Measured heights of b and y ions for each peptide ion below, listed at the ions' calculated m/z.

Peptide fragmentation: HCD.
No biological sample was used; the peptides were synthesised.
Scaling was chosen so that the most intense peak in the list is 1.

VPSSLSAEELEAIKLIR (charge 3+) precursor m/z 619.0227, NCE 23
#1 175.119 (0.20) "y1"
#2 197.128 (0.34) "b2"
#3 357.255 (0.13) "y6²⁺"
#4 371.193 (0.06) "b4"
#5 401.287 (0.06) "y3"
#6 484.277 (0.08) "b5"
#7 571.309 (0.06) "b6"
#8 642.346 (0.06) "b7"
#9 642.880 (0.14) "y11²⁺"
#10 686.396 (0.52) "y12²⁺"
#11 742.938 (0.18) "y13²⁺"
#12 786.454 (0.17) "y14²⁺"
#13 829.970 (1.00) "y15²⁺"
#14 878.496 (0.43) "y16²⁺"

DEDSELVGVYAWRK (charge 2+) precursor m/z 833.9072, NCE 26
#1 147.113 (0.01) "y1"
#2 245.077 (0.07) "b2"
#3 303.214 (0.06) "y2"
#4 360.104 (0.09) "b3"
#5 440.245 (0.01) "y7²⁺"
#6 447.136 (0.07) "b4"
#7 489.293 (0.07) "y3"
#8 489.780 (0.01) "y8²⁺"
#9 546.322 (0.02) "y9²⁺"
#10 560.330 (0.11) "y4"
#11 576.178 (0.19) "b5"
#12 610.843 (0.03) "y10²⁺"
#13 654.359 (0.20) "y11²⁺"
#14 689.262 (0.29) "b6"
#15 711.872 (0.14) "y12²⁺"
#16 723.394 (0.32) "y5"
#17 760.854 (0.01) "b13²⁺"
#18 776.394 (0.11) "y13²⁺"
#19 788.331 (0.13) "b7"
#20 822.462 (0.09) "y6"
#21 845.352 (0.08) "b8"
#22 879.484 (1.00) "y7"
#23 944.421 (0.06) "b9"
#24 978.552 (0.47) "y8"
#25 1091.636 (0.23) "y9"
#26 1107.484 (0.02) "b10"
#27 1178.521 (0.01) "b11"
#28 1220.679 (0.07) "y10"
#29 1307.711 (0.05) "y11"
#30 1364.600 (0.01) "b12"
#31 1422.738 (0.04) "y12"
#32 1520.702 (0.02) "b13"

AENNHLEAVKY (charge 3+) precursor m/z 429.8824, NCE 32
#1 182.081 (0.46) "y1"
#2 201.087 (0.49) "b2"
#3 310.176 (1.00) "y2"
#4 409.245 (0.06) "y3"
#5 430.237 (0.14) "y7²⁺"
#6 487.259 (0.09) "y8²⁺"
#7 544.280 (0.16) "y9²⁺"
#8 566.232 (0.09) "b5"
#9 608.801 (0.07) "y10²⁺"
#10 609.324 (0.23) "y5"
#11 679.316 (0.64) "b6"
#12 722.408 (0.11) "y6"
#13 808.358 (0.47) "b7"
#14 859.467 (0.09) "y7"
#15 879.396 (0.13) "b8"

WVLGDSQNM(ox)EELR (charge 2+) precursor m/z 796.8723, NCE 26
#1 175.119 (0.10) "y1"
#2 286.155 (0.78) "b2"
#3 288.203 (0.10) "y2"
#4 399.239 (0.12) "b3"
#5 417.246 (0.05) "y3"
#6 456.261 (0.02) "b4"
#7 468.216 (0.02) "y7²⁺"
#8 546.288 (0.06) "y4"
#9 571.287 (0.05) "b5"
#10 597.756 (0.03) "y10²⁺"
#11 654.298 (1.00) "y11²⁺"
#12 693.324 (0.06) "y5"
#13 703.833 (0.09) "y12²⁺"
#14 807.367 (0.17) "y6"
#15 935.425 (0.11) "y7"
#16 1022.457 (0.24) "y8"
#17 1137.484 (0.12) "y9"
#18 1176.499 (0.04) "b10"
#19 1194.505 (0.69) "y10"
#20 1307.590 (0.86) "y11"
#21 1406.658 (0.06) "y12"
#22 1418.626 (0.03) "b12"

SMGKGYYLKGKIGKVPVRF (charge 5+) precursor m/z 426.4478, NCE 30
#1 166.086 (0.09) "y1"
#2 219.080 (0.03) "b2"
#3 249.162 (0.03) "y6³⁺"
#4 259.658 (0.38) "y4²⁺"
#5 309.192 (0.02) "y5²⁺"
#6 322.187 (0.04) "y2"
#7 367.569 (0.01) "y10³⁺"
#8 373.240 (0.01) "y6²⁺"
#9 401.750 (0.01) "y7²⁺"
#10 421.256 (0.13) "y3"
#11 447.962 (0.01) "y12³⁺"
#12 458.292 (0.02) "y8²⁺"
#13 502.317 (0.04) "y13³⁺"
#14 504.618 (0.02) "b14³⁺"
#15 518.309 (1.00) "y4"
#16 550.851 (0.08) "y10²⁺"
#17 556.671 (0.01) "y14³⁺"
#18 575.679 (0.13) "y15³⁺"
#19 614.898 (0.11) "y11²⁺"
#20 617.377 (0.09) "y5"
#21 618.377 (0.04) "y16³⁺"
#22 624.281 (0.01) "b6"
#23 637.384 (0.04) "y17³⁺"
#24 671.440 (0.04) "y12²⁺"
#25 745.472 (0.01) "y6"
#26 752.972 (0.02) "y13²⁺"
#27 802.493 (0.05) "y7"
#28 863.014 (0.01) "y15²⁺"
#29 915.577 (0.02) "y8"